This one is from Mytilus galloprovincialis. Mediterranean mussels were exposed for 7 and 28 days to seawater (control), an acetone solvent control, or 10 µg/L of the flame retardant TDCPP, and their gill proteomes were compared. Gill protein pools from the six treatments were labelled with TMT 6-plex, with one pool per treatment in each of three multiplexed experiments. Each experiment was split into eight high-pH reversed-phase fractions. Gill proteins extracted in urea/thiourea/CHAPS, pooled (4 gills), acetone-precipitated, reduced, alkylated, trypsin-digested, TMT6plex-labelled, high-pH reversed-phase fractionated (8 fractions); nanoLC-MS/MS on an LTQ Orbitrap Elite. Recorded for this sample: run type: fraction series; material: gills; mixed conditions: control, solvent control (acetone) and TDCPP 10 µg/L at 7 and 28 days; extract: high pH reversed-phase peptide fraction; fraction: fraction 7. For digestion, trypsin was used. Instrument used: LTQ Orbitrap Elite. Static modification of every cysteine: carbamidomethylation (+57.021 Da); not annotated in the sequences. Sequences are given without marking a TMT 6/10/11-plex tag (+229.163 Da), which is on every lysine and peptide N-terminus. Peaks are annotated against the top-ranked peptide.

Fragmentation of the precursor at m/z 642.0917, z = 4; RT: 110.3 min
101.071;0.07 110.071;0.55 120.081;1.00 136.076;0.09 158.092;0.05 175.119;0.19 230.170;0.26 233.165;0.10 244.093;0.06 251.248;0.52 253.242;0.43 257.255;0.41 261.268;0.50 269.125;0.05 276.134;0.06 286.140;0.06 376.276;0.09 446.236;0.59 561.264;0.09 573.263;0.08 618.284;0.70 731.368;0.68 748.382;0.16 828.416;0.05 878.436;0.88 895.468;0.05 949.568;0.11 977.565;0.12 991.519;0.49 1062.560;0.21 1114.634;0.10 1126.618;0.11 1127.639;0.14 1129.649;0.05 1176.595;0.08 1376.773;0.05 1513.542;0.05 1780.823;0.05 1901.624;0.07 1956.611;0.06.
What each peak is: 101.071 = imm Q, 110.071 = imm H, 120.081 = imm F, 158.092 = y1-NH3, 175.119 = y1, 230.170 = whole tag, 244.093 = internal GDA, 276.134 = internal FQ, 286.140 = internal LGD, 446.236 = y4, 561.264 = y5, 618.284 = y6, 731.368 = y7, 878.436 = y8, 949.568 = a5, 977.565 = b5, 991.519 = y9, 1062.560 = y10, 1114.634 = b6, 1176.595 = y11
Rank 1: KDTSSHFQNALFLGDAAER, 99%
Modified residues: only the fixed ones; Error: -0.5 ppm; Bond coverage: 11 of 18; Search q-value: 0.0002; Protein match: Coatomer subunit alpha (MGAL_10B085042, A0A8B6EAM9); Location: 729-747; Taxon: Mytilus galloprovincialis